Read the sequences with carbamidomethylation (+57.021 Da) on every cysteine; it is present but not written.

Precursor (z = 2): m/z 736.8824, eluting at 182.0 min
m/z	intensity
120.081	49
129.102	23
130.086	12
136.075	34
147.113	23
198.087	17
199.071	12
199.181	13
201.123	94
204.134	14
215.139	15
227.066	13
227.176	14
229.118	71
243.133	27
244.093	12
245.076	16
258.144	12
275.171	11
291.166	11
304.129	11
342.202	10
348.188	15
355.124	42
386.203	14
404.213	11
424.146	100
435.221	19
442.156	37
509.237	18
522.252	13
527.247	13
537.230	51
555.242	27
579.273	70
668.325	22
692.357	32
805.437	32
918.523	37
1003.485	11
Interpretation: (-17.03)-QDQSIILLGSSGSGK
Reliability: 99%
Could also be: none in contention
Modifications: cyclisation to pyroglutamate on the N-terminus
Chemical formula: C62H105N17O24
Bond coverage: 13 of 14
Protein match: Unconventional myosin-XVIIIa (MYO18A, Q92614)
Protein's organism: Homo sapiens
Residues the ladder does not order: Q1-D2
Fragment assignments:
- 129.102: y(1)-H2O
- 130.086: y(1)-NH3
- 147.113: y(1)
- 199.071: a(2)
- 199.181: int. II-CO
- 201.123: int. SI
- 204.134: y(2)
- 227.066: b(2)
- 227.176: int. II
- 244.093: int. DQ
- 258.144: int. LGS
- 291.166: y(3)
- 348.188: y(4)
- 355.124: b(3)
- 424.146: b(4)-H2O
- 435.221: y(5)
- 442.156: b(4)
- 522.252: y(6)
- 527.247: a(5)
- 537.230: b(5)-H2O
- 555.242: b(5)
- 579.273: y(7)
- 668.325: b(6)
- 692.357: y(8)
- 805.437: y(9)
- 918.523: y(10)

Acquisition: The sample was sourced from Homo sapiens. Recorded for this sample: material: eutopic endometrial stromal cells; clinical group: control (no endometriosis); method: SILAC spike-in standard, Q Exactive LC-MS/MS. Digested with trypsin. The spectra were recorded with HCD fragmentation.